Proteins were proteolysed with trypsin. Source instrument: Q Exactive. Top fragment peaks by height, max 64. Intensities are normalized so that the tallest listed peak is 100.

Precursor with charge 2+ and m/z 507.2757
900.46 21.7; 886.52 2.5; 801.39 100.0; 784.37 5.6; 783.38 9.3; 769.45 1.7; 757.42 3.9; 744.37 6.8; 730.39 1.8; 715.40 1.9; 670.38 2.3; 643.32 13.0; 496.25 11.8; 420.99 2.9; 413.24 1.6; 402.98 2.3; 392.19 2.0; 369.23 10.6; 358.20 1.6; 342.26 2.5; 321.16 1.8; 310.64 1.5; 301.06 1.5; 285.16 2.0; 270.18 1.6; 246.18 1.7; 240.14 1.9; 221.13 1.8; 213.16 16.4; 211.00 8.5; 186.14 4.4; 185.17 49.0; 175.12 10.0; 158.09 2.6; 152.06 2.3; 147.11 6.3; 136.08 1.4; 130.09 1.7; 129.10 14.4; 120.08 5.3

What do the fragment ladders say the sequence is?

The precursor has m/z 507.2757 and charge 2+, which gives a neutral mass of 1012.537 Da.

y series (read from the C-terminus; start 19.018, water plus a proton):
y1 175.12: +156.10 = R
y 496.25: +321.13 = a gap, left open
y 643.32: +147.07 = F
y 744.37: +101.05 = T
y 801.39: +57.02 = G
y 900.46: +99.07 = V
Remaining mass between the last y ion and MH+: 113.08 = L/I

The b series goes from the N-terminus, and its starting value is a proton (1.007):
b2 213.16: +212.15 = possibly L/I + V
b3 270.18: +57.02 = G

Sequence with mass gaps: LVGTF[321.13]R. I and L are not distinguished.

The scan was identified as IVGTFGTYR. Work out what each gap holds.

The gap of 321.13 is GTY, calculated 321.132.
Calculated mass 1012.534 Da; observed 1012.537 Da.

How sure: high
Ion assignments:
175.12: y1
496.25: y4
643.32: y5
744.37: y6
801.39: y7
900.46: y8
213.16: b2
270.18: b3
158.09: y1-NH3
321.16: y2-NH3
783.38: y7-H2O
784.37: y7-NH3
392.19: y7-H2O++
185.17: a2
120.08: imm F
136.08: imm Y